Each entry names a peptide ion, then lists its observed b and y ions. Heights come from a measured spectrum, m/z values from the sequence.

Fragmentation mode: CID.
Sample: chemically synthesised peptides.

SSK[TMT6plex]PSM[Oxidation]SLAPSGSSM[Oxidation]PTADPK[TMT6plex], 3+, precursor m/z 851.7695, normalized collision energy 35
376.276   6 y1+; 429.250   10 y6++; 473.328   100 y2+; 475.744   2 b7++; 502.768   7 y7++; 532.329   15 b3+; 546.284   3 y8++; 567.805   21 b9++; 588.355   12 y3+; 589.800   5 y9++
616.331   3 b10++; 618.311   6 y10++; 659.393   11 y4+; 661.827   3 y11++; 688.358   7 b12++; 710.353   65 y12++; 716.414   4 b5+; 731.874   9 b13++; 745.872   30 y13++; 760.440   3 y5+
775.390   12 b14++; 802.414   12 y14++; 857.493   39 y6+; 863.449   2 b6+; 897.434   2 b16++; 919.447   1 y16++; 947.958   9 b17++; 950.481   2 b7+; 962.963   1 y17++; 983.477   17 b18++
1004.528   10 y7+; 1011.490   15 y18++; 1040.990   54 b19++; 1063.566   14 b8+; 1089.516   2 b20++; 1091.560   8 y8+; 1134.603   71 b9+; 1178.592   4 y9+; 1190.119   3 y19++; 1235.614   4 y10+
1318.687   5 b11+; 1322.646   1 y11+; 1375.709   3 b12+; 1419.699   17 y12+; 1462.741   2 b13+; 1490.736   2 y13+; 1549.773   4 b14+; 1696.808   6 b15+

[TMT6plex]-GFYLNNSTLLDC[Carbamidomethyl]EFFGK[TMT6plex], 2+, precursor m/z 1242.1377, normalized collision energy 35
376.276   5 y1+; 433.297   14 y2+; 434.260   12 b2+; 580.366   16 y3+; 597.323   26 b3+; 710.407   21 b4+; 727.434   23 y4+; 729.879   2 y10++; 773.395   1 y11++; 824.450   21 b5+
830.416   1 y12++; 856.477   8 y5+; 938.493   25 b6+; 943.980   2 y14++; 1016.507   100 y6+; 1025.525   18 b7+; 1099.046   8 y16++; 1126.573   24 b8+; 1131.534   45 y7+; 1244.618   3 y8+
1352.741   24 b10+; 1357.702   24 y9+; 1458.750   18 y10+; 1467.768   62 b11+; 1545.782   20 y11+; 1627.799   4 b12+; 1659.825   14 y12+; 1756.841   16 b13+; 1773.868   17 y13+; 1886.952   11 y14+
1903.910   7 b14+

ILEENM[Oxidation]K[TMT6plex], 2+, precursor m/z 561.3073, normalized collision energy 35
227.175   34 b2+; 356.218   20 b3+; 376.276   100 y1+; 383.702   9 y4++; 448.223   75 y5++; 485.261   25 b4+; 504.765   55 y6++; 523.311   43 y2+; 599.304   11 b5+; 637.354   75 y3+
746.339   12 b6+; 766.397   76 y4+; 895.439   70 y5+

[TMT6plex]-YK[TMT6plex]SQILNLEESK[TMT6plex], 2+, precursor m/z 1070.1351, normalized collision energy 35
376.276   24 y1+; 393.234   13 b1+; 463.308   86 y2+; 592.350   87 y3+; 596.379   9 b6++; 653.400   17 b7++; 709.942   9 b8++; 721.393   45 y4+; 750.491   73 b2+; 774.464   17 b9++
834.477   37 y5+; 837.523   28 b3+; 838.985   21 b10++; 874.022   63 y11++; 882.501   13 b11++; 948.520   80 y6+; 965.582   84 b4+; 1078.666   45 b5+; 1174.688   43 y8+; 1191.750   82 b6+
1302.747   24 y9+; 1305.793   53 b7+; 1389.779   84 y10+; 1418.877   57 b8+; 1547.920   100 b9+; 1676.962   90 b10+; 1747.037   32 y11+; 1763.994   27 b11+

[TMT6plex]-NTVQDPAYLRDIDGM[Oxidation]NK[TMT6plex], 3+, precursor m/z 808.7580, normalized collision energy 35
694.376   7 y4+; 751.894   2 b11++; 787.415   100 b5+; 819.430   7 y12++; 865.949   10 b13++

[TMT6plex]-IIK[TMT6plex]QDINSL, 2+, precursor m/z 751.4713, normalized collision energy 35
343.254   6 b1+; 456.338   3 b2+; 471.331   5 b4++; 528.845   100 b5++; 585.387   12 b6++; 642.408   36 b7++; 685.924   20 b8++; 813.596   3 b3+; 941.655   2 b4+; 1046.604   7 y7+
1056.682   3 b5+; 1159.688   11 y8+; 1169.766   2 b6+

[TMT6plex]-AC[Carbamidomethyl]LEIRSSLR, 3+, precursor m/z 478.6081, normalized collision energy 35
175.119   6 y1+; 301.207   5 b1+; 309.688   5 y5++; 366.230   100 y6++; 375.235   5 y3+; 430.751   8 y7++; 461.238   17 b2+; 462.267   20 y4+; 486.779   8 b6++; 530.295   3 b7++
567.308   5 y9++; 574.322   15 b3+; 618.368   78 y5+; 630.353   23 b9++; 703.365   35 b4+; 731.452   14 y6+

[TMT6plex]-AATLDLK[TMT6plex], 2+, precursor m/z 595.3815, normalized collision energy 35
301.207   12 b1+; 372.244   11 b2+; 376.276   16 y1+; 445.281   3 y6++; 473.292   13 b3+; 489.360   100 y2+; 604.387   11 y3+; 701.403   92 b5+; 717.471   10 y4+; 814.487   9 b6+
818.518   14 y5+; 889.556   16 y6+

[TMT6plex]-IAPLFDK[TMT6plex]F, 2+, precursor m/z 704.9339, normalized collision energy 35
343.254   49 b1+; 393.223   6 y4++; 414.291   60 b2+; 498.292   2 y6++; 511.344   2 b3+; 523.344   100 y2+; 533.810   2 y7++; 622.394   47 b7++; 624.428   8 b4+; 638.371   9 y3+
771.497   6 b5+; 785.440   11 y4+; 886.524   73 b6+; 898.524   5 y5+; 995.576   89 y6+; 1066.613   55 y7+

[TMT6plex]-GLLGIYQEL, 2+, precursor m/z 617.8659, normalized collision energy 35
261.145   3 y2+; 389.203   4 y3+; 400.276   3 b2+; 513.360   5 b3+; 552.266   100 y4+; 570.381   1 b4+; 683.465   43 b5+; 722.372   3 y6+; 835.456   2 y7+; 846.529   15 b6+
974.587   15 b7+; 1103.630   3 b8+

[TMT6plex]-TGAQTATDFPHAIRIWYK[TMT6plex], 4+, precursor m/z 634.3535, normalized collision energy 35
331.218   1 b1+; 376.276   7 y1+; 388.239   2 b2+; 439.266   44 y8+++; 459.276   9 b3+; 471.617   21 y9+++; 497.805   2 y5++; 520.640   20 y10+++; 539.339   5 y2+; 554.347   5 y6++
558.982   7 y11+++; 566.304   3 b14+++; 587.335   15 b4+; 589.866   19 y7++; 592.665   14 y12+++; 603.998   3 b15+++; 616.344   11 y13+++; 650.026   3 y14+++; 658.395   23 y8++; 666.025   3 b16+++
678.841   2 b11++; 688.383   14 b5+; 706.922   100 y9++; 714.359   3 b12++; 720.379   3 b17+++; 725.418   2 y3+; 759.420   8 b6+; 770.901   1 b13++; 780.456   32 y10++; 838.502   25 y4+
860.468   2 b7+; 888.493   36 y12++; 905.494   1 b15++; 924.012   7 y13++; 974.536   2 y14++; 975.494   23 b8+; 1038.565   1 y15++; 1122.563   5 b9+

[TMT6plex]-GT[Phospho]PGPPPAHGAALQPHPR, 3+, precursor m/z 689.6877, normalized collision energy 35
272.172   1 y2+; 409.231   1 y3+; 468.206   12 b2+; 473.764   2 y9++; 506.283   9 y4+; 542.294   10 y10++; 561.271   8 b9++; 565.258   1 b3+; 577.812   1 y11++; 589.781   3 b10++
622.280   10 b4+; 625.300   6 b11++; 626.339   5 y12++; 634.342   6 y5+; 660.819   6 b12++; 674.865   8 y13++; 717.361   3 b13++; 719.333   2 b5+; 723.392   19 y14++; 747.426   6 y6+
751.902   2 y15++; 781.390   8 b14++; 800.429   100 y16++; 816.385   1 b6+; 818.463   4 y7+; 829.916   1 b15++; 889.500   4 y8+; 898.446   4 b16++; 946.522   12 y9+; 984.475   4 b8+
1083.581   2 y10+; 1251.671   1 y12+

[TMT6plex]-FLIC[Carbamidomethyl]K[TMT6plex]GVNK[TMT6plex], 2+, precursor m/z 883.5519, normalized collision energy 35
376.276   31 y1+; 377.239   48 b1+; 490.319   100 y2+; 502.337   7 y5++; 560.851   6 b5++; 582.352   18 y6++; 589.387   18 y3+; 603.407   44 b3+; 638.896   31 b7++; 646.409   65 y4+
695.918   69 b8++; 763.437   18 b4+; 1003.666   32 y5+; 1120.695   41 b5+; 1163.697   87 y6+; 1177.717   18 b6+; 1276.781   83 y7+; 1389.865   43 y8+; 1390.828   52 b8+

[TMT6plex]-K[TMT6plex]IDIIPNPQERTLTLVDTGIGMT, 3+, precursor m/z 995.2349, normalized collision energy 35
408.273   16 b3++; 464.815   7 b4++; 478.233   2 y5+; 521.357   16 b5++; 579.281   4 y6+; 587.428   2 b1+; 626.905   5 b7++; 675.431   4 b8++; 694.308   5 y7+; 700.512   4 b2+
739.461   2 b9++; 793.376   5 y8+; 803.982   9 b10++; 815.539   9 b3+; 866.451   7 y16++; 882.033   11 b11++; 906.460   22 y9+; 923.472   4 y17++; 928.623   11 b4+; 932.556   7 b12++
971.999   15 y18++; 1039.622   18 b14++; 1041.707   25 b5+; 1096.164   51 b15++; 1138.760   4 b6+; 1145.699   100 b16++; 1203.212   42 b17++; 1252.803   5 b7+; 1253.736   22 b18++; 1282.247   55 b19++
1338.789   27 b20++; 1367.299   31 b21++; 1377.741   4 y13+; 1942.990   4 y18+